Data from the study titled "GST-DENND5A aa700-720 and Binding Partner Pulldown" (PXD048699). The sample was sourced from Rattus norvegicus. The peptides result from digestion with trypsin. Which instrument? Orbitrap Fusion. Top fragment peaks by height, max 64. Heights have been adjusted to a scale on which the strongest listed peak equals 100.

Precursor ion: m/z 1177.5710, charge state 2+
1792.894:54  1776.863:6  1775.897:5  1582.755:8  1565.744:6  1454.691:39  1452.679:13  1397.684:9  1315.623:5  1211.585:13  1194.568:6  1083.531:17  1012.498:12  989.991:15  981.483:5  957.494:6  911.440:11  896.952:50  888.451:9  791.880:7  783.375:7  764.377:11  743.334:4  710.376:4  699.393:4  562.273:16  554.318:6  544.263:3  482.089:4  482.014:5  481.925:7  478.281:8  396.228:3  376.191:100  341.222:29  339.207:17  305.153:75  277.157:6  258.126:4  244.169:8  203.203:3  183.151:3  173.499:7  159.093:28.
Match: [+27.9949]-YIAWPLQGWQATFGGGDHPPK - 0.85
Modifications: formylation on the N-terminus
Elemental formula: C112H152N28O29
Calculated mass: 2353.1280 Da
Precursor mass error: -0.2 ppm
Intensity explained: 87%
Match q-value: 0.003
Protein match: Glutathione S-transferase class-mu 26 kDa isozyme (P08515)
Taxon: Schistosoma japonicum
Observed mass: 2353.127 Da
Marked peaks:
159.093 imm(W)
244.169 y2
258.126 int. AW
277.157 a2
305.153 b2
339.207 int. PLQ
341.222 y3
376.191 b3
396.228 int. PLQG
478.281 y4
544.263 b4-H2O
562.273 b4
764.377 y8
783.375 y15-NH3++
791.880 y15++
896.952 y17++
911.440 y9
957.494 b8
981.483 y18-NH3++
989.991 y18++
1012.498 y10
1083.531 y11
1194.568 y12-NH3
1211.585 y12
1397.684 y13
1454.691 y14
1565.744 y15-NH3
1582.755 y15
1792.894 y17